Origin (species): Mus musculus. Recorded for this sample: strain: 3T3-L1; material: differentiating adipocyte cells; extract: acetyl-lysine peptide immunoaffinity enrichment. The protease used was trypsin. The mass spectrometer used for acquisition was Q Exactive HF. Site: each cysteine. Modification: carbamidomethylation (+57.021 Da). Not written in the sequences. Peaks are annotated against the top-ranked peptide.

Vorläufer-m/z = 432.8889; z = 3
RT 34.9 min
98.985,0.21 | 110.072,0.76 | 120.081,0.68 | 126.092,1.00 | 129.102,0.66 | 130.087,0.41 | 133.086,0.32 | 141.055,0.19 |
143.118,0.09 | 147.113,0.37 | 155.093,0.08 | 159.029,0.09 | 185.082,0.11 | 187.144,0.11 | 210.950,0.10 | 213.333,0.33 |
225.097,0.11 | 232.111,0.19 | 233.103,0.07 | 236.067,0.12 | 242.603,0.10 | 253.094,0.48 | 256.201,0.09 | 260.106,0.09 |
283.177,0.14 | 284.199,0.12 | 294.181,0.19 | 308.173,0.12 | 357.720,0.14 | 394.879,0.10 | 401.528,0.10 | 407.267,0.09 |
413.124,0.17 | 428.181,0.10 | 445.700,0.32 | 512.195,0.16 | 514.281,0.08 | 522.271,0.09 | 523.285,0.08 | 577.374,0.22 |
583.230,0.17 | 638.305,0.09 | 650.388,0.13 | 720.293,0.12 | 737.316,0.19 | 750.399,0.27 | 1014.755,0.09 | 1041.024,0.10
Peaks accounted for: y1 (147.113), y2 (294.181), y3 (407.267), y4 (577.374), y5 2+ (357.720), b2 (253.094), b3 (413.124), b4 (512.195), b5 (583.230), b6 (720.293), b7 2+ (445.700), y1-H2O (129.102), y1-NH3 (130.087), y8-NH3 2+ (514.281), a2 (225.097), CV-CO internal (232.111), K[Acetyl]L-CO internal (256.201), CV internal (260.106), K[Acetyl]L internal (284.199), HK[Acetyl] internal (308.173), imm. H (110.072), imm. F (120.081), imm. K(ac)-NH3 (126.092), imm. K(ac) (143.118)
Suggested sequence: DHCVAHK[Acetyl]LFK
Probability correct: 99%
Modifications: acetylation on K7
Share of listed intensity explained: 67%
Measured neutral mass: 1295.645 Da
Residues whose order the peaks leave open: D1-H2